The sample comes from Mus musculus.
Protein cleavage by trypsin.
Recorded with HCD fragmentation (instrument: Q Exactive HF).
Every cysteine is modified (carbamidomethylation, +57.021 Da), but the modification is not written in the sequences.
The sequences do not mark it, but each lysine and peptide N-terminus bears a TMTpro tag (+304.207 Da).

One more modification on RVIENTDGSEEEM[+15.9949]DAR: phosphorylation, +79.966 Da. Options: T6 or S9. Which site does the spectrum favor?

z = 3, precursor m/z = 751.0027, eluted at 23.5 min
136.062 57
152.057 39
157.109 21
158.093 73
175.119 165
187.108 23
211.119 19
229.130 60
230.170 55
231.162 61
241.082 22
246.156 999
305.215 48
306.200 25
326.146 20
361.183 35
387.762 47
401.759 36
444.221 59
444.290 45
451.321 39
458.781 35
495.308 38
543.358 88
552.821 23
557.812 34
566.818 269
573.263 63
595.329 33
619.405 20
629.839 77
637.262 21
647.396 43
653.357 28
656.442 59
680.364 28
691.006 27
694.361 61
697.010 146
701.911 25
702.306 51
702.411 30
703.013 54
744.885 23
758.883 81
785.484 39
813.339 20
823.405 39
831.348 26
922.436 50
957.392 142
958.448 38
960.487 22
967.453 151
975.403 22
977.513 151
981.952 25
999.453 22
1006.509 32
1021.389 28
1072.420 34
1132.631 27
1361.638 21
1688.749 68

The ion evidence from b7 2+ at 566.818, b8 2+ at 595.329 and b7 at 1132.631 matches a modified S9 and not a modification on T6. Site: S9. Peptide: RVIENTDGS[+79.9663]EEEM[+15.9949]DAR.

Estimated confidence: 0.99
Matched peaks:
246.156  y2
566.818  b7 2+
175.119  y1
543.358  b2-NH3
758.883  b11-H3PO4 2+
629.839  b9-H3PO4 2+
158.093  y1-NH3
573.263  y5-CH4SO
694.361  b10-H3PO4 2+
231.162  b1 2+
229.130  y2-NH3
444.221  y4-CH4SO
656.442  b3-NH3
702.306  y6-CH4SO
305.215  cleaved tag
823.405  b12-H3PO4 2+
785.484  b4-NH3
401.759  b4 2+
361.183  y3
458.781  b5 2+
557.812  b7-H2O 2+
595.329  b8 2+
1021.389  y9-H3PO4
1132.631  b7
831.348  y7-CH4SO
157.109  y1-H2O
637.262  y5